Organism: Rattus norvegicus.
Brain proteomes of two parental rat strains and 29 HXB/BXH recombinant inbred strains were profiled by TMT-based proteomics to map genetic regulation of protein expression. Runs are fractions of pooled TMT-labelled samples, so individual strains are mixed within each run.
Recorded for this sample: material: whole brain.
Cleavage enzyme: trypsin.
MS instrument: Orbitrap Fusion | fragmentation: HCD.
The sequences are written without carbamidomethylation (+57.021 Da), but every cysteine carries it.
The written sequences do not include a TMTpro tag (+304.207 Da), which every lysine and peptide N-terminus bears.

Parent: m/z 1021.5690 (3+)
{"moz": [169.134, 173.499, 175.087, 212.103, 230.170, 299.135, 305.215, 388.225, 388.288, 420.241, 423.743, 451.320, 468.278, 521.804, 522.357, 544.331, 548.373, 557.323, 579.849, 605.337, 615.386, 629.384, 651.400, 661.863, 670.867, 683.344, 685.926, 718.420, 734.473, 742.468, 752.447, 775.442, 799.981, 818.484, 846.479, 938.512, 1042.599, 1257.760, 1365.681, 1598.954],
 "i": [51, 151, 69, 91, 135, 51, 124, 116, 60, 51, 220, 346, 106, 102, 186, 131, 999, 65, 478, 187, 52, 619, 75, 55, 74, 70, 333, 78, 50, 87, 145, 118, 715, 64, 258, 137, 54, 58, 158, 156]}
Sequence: RLVGQGATAVLLDVPNSEGETEAK
Certainty: 0.99
Alternatives: nothing close
Chemical formula: C120[13C]14H226N32[15N]4O44; Calculated monoisotopic mass: 3061.6905 Da; Bond coverage: 12 of 23; Source protein: 3-hydroxyacyl-CoA dehydrogenase type-2 (Hsd17b10, O70351); Residues: 29-52; Protein's organism: Rattus norvegicus; Observed mass: 3061.685 Da; Stretches of unproven order: R1-T8, P15-E18, G19-E20
Peak assignments:
m/z 212.103: PN internal
m/z 299.135: PNS internal
m/z 305.215: tag ion
m/z 451.320: y1
m/z 522.357: y2
m/z 544.331: b8^2
m/z 579.849: b9^2
m/z 629.384: b10^2
m/z 651.400: y3
m/z 683.344: y10^2
m/z 685.926: b11^2
m/z 742.468: b12^2
m/z 752.447: y4
m/z 799.981: b13^2
m/z 938.512: y6
m/z 1257.760: b10
m/z 1365.681: y10
m/z 1598.954: b13